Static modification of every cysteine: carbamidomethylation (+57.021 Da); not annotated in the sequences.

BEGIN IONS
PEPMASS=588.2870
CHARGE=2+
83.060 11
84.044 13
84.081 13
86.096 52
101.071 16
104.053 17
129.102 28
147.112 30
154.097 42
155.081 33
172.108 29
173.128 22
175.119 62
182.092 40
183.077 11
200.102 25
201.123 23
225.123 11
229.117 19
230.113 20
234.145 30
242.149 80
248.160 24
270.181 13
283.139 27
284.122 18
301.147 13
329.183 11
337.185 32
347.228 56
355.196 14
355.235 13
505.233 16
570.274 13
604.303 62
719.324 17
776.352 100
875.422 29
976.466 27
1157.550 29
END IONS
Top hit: QATVGDVNTDR, high
Formula: C46H78N16O20 | Monoisotopic mass: 1174.5578 Da | Precursor error: +1.4 ppm | Intensity explained: 49% | Source protein: Acyl-CoA-binding protein (Dbi, P31786) | Precursor neutral mass: 1174.559 Da | Order not shown by the fragments: Q1-A2, N8-D10
Peak labels: Q-NH3 immonium 84.044, a(1) 101.071, a(2) 172.108, internal TV-CO 173.128, y(1) 175.119, b(2)-H2O 182.092, b(2)-NH3 183.077, b(2) 200.102, internal TV 201.123, b(3)-H2O 283.139, b(3)-NH3 284.122, b(3) 301.147, internal ATVG 329.183, y(4) 505.233, y(5) 604.303, y(6) 719.324, y(7) 776.352, y(8) 875.422, y(9) 976.466

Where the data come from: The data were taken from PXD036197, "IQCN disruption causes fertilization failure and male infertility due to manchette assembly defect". This sample is of Mus musculus origin. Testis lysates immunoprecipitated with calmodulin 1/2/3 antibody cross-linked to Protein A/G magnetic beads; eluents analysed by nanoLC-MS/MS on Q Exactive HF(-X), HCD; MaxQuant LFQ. Recorded for this sample: strain: C57BL/6J; material: testis; time: 8 weeks of age; extract: calmodulin immunoprecipitation eluate. The peptides come from proteins digested with trypsin. Note that the instrument was Q Exactive HF. Fragments with a clear isotope pattern were recalculated as singly charged ions.